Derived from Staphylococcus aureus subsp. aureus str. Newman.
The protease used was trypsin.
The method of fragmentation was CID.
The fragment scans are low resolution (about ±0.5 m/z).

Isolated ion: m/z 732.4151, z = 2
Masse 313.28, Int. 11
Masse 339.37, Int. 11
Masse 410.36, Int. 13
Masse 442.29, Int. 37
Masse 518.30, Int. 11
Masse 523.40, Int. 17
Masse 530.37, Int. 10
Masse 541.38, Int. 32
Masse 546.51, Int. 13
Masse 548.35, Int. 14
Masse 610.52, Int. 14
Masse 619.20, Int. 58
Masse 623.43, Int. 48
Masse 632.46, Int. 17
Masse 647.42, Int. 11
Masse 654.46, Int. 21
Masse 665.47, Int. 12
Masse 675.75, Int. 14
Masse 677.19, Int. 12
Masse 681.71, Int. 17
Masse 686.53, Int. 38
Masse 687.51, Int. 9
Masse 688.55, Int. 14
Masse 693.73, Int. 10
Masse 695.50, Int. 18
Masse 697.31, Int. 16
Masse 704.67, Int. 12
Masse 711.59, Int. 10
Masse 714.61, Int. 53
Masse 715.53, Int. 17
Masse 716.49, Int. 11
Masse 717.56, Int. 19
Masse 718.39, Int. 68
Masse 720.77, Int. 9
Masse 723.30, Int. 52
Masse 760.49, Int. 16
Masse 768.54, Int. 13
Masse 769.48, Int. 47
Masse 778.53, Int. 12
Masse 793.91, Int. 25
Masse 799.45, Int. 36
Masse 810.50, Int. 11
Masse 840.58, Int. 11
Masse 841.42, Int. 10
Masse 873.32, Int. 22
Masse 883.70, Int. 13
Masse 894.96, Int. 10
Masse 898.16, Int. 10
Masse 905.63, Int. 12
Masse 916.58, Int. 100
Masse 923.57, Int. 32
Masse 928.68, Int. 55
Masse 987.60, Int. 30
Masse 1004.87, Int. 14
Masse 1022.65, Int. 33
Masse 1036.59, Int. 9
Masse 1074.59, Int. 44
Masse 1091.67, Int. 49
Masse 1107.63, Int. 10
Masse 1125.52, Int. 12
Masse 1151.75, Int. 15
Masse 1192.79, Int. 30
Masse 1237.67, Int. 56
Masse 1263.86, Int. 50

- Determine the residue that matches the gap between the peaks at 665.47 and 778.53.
  gap=113.06; residue=leucine or isoleucine (L/I); residue mass=113.08

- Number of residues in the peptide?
  13 residues in total.

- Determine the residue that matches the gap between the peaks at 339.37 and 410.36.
  Spacing 70.99 -> alanine (A), residue mass 71.04.

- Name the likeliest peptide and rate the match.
  SIATYELYIAALK(+8.01) (99%)

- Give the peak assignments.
  339.37 -> y3, 410.36 -> y4, 518.30 -> b5-H2O, 523.40 -> y5, 546.51 -> y9^2, 632.46 -> y11^2, 647.42 -> b6-H2O, 665.47 -> b6, 686.53 -> y6, 687.51 -> y6 iso1, 723.30 -> p-H2O^2, 760.49 -> b7-H2O, 778.53 -> b7, 799.45 -> y7, 923.57 -> b8-H2O, 928.68 -> y8, 1036.59 -> b9-H2O, 1091.67 -> y9, 1107.63 -> b10-H2O, 1192.79 -> y10, 1263.86 -> y11

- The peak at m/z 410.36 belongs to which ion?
  m/z 410.36 is assigned as y4, that is, the last 4 residues (AALK), charge 1+.